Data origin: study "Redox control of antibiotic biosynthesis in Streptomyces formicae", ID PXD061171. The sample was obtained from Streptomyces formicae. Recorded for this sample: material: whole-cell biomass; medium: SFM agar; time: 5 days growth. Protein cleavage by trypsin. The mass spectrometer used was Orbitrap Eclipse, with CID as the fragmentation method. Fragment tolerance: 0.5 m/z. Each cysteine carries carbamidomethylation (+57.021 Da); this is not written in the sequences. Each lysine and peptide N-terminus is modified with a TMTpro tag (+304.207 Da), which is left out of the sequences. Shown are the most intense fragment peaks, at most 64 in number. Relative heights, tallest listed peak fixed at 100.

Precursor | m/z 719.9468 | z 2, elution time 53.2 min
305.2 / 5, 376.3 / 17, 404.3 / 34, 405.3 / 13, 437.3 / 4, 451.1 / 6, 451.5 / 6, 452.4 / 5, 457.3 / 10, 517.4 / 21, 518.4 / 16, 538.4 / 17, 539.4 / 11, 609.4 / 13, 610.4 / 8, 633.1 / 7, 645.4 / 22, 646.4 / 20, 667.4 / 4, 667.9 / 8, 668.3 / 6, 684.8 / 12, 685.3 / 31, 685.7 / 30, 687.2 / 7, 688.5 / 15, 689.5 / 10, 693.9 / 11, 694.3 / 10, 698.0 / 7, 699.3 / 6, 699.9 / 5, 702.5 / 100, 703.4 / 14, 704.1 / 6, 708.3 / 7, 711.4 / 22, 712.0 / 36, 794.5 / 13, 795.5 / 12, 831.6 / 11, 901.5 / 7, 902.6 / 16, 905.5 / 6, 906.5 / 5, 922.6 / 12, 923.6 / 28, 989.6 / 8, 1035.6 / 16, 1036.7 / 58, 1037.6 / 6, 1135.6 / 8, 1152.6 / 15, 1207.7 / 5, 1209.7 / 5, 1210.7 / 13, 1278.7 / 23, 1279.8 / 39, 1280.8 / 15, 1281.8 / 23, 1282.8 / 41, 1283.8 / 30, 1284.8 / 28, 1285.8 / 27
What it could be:
1. VIQANASK - 99%
Error: -0.7 ppm; Share of listed intensity explained: 21%; Bonds covered: 6 of 7; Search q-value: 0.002; From protein: Chaperonin GroEL (groEL, A0A291QDT9); Organism: Streptomyces formicae; Measured neutral mass: 1437.879 Da; Residues the ladder does not order: A4-N5
What each peak is:
- 451.5: y1
- 538.4: y2
- 609.4: y3
- 794.5: y5
- 922.6: y6
- 1035.6: y7
- 404.3: b1
- 517.4: b2
- 645.4: b3
- 901.5: b6
- 905.5: y6-NH3
- 699.3: b4-NH3
- 376.3: a1
- 688.5: a4
- 405.3: b1 iso1